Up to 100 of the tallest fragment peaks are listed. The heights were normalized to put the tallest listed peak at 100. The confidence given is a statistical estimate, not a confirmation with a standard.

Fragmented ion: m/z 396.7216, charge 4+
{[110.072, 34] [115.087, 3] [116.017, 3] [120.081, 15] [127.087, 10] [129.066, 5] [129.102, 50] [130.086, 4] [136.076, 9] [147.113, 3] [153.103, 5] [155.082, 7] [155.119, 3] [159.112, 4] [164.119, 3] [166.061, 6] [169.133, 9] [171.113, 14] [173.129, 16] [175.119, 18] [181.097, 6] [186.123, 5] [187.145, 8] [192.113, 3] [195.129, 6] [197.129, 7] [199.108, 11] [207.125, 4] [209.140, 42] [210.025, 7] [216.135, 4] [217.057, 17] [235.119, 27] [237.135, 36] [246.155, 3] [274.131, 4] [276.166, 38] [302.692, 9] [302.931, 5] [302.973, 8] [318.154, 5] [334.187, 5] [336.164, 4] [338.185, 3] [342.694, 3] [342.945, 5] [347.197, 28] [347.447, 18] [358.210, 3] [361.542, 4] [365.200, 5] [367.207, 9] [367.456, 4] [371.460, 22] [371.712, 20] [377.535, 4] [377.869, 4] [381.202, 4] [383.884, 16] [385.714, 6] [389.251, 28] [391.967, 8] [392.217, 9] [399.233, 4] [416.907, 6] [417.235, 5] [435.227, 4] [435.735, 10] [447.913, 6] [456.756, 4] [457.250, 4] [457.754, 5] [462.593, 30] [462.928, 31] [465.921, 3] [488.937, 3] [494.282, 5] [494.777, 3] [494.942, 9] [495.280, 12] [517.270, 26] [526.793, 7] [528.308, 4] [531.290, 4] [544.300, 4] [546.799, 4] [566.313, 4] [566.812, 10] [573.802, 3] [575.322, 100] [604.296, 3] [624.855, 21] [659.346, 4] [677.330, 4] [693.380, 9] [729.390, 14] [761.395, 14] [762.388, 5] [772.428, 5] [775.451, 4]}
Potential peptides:
- TPHVPYRESKLTR | almost certain
Modified residues: none
Elemental formula: C70H114N22O20
Monoisotopic mass: 1582.8580 Da
Precursor error: -0.4 ppm
Intensity explained: 52%
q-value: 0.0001
Protein match: Kinesin-like protein KIF11 (KIF11, P52732)
Species: Homo sapiens
Annotation:
ion	m/z
y1	175.119
y2	276.166
y3	389.251
y3²⁺	195.129
y5²⁺	302.692
y8²⁺	526.793
y9²⁺	575.322
y9³⁺	383.884
y10²⁺	624.855
y10³⁺	416.907
y11²⁺	693.380
y11³⁺	462.593
y11⁴⁺	347.197
y12³⁺	494.942
y12⁴⁺	371.460
b2	199.108
b3	336.164
y3-H2O²⁺	186.123
y6-H2O²⁺	358.210
y9-H2O²⁺	566.313
y9-NH3²⁺	566.812
b2-H2O	181.097
b3-H2O	318.154
b6-H2O	677.330
a2	171.113
p-H2O⁴⁺	392.217
int(PHV)	334.187
int(PYRESK)	761.395
immonium H	110.072
immonium Y	136.076
y11⁴⁺ iso1	347.447
y12⁴⁺ iso1	371.712
y11³⁺ iso1	462.928
y12³⁺ iso1	495.280

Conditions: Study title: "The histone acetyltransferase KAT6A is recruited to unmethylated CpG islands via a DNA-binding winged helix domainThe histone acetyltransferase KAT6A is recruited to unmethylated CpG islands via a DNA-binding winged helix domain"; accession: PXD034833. The material is from Homo sapiens. Sample conditions: strain: HEK293; material: cells; extract: FLAG immunoprecipitation. Protease used: trypsin. The measurements used Q Exactive HF as the mass spectrometer and HCD for fragmentation.